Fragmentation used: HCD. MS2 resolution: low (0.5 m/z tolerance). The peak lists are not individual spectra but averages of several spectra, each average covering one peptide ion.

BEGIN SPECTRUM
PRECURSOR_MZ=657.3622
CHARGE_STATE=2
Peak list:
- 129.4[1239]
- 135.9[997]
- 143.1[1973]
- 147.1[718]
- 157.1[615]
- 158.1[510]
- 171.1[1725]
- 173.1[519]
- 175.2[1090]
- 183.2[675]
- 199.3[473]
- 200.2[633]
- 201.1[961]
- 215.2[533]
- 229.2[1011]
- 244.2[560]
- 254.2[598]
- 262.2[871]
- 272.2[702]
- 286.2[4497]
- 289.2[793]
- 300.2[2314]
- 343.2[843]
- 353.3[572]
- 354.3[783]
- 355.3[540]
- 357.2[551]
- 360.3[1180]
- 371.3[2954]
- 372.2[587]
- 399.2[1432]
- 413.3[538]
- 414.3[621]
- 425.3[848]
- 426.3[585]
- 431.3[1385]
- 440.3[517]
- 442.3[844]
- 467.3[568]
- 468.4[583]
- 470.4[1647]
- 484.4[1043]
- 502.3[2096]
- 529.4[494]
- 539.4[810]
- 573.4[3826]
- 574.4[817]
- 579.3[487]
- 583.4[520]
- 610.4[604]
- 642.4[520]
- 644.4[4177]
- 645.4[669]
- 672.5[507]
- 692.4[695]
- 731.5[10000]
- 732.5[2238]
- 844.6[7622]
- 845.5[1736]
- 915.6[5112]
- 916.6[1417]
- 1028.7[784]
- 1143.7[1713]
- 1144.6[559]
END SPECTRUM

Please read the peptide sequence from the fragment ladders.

A precursor at m/z 657.3622 with charge 2+ means a neutral mass of 1312.710 Da.

Here is the y series, read from the C-terminus and starting from water plus a proton (19.018):
y1 175.2: +156.2 = R
y 289.2: +114.0 = a gap consistent with N, or G + G
y 360.3: +71.1 = A
y 431.3: +71.0 = A
y 502.3: +71.0 = A
y 573.4: +71.1 = A
y 644.4: +71.0 = A
y 731.5: +87.1 = S
y 844.6: +113.1 = L/I
y 915.6: +71.0 = A
y 1028.7: +113.1 = L/I
y 1143.7: +115.0 = D
The whole peptide (MH+) lies 170.0 above the last y ion, matching possibly A + V, or G + L/I (order not shown)

b series, reading in from the N-terminus, initial value a proton (1.007):
b2 171.1: +170.1 = possibly A + V, or G + L/I (order not shown)
b3 286.2: +115.1 = D
b4 399.2: +113.0 = L/I
b5 470.4: +71.2 = A
b6 583.4: +113.0 = L/I

Reading, N- to C-terminus: [gap 170.1]DLALSAAAAA[gap 114.0]R (unresolved stretches are given as masses). Any L could be I.

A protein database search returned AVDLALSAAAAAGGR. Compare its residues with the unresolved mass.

Gap 170.1 -> AV (170.106)
Gap 114.0 -> GG (114.043)
The whole peptide comes to 1312.710 Da, against 1312.710 measured.

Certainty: secure
Peak annotations: a2 (143.1), y1-H2O (157.1), b2 (171.1), y1 (175.2), y2-NH3 (215.2), y3-NH3 (272.2), b3 (286.2), y3 (289.2), y4-NH3 (343.2), y4 (360.3), a4 (371.3), b4 (399.2), y5-H2O (413.3), y5-NH3 (414.3), y5 (431.3), a5 (442.3), b5 (470.4), y6-H2O (484.4), y6 (502.3), y7 (573.4), y7 M+1 (574.4), b6 (583.4), a7 (642.4), y8 (644.4), y8 M+1 (645.4), y9 (731.5), y9 M+1 (732.5), y10 (844.6), y10 M+1 (845.5), y11 (915.6), y11 M+1 (916.6), y12 (1028.7), y13 (1143.7), y13 M+1 (1144.6)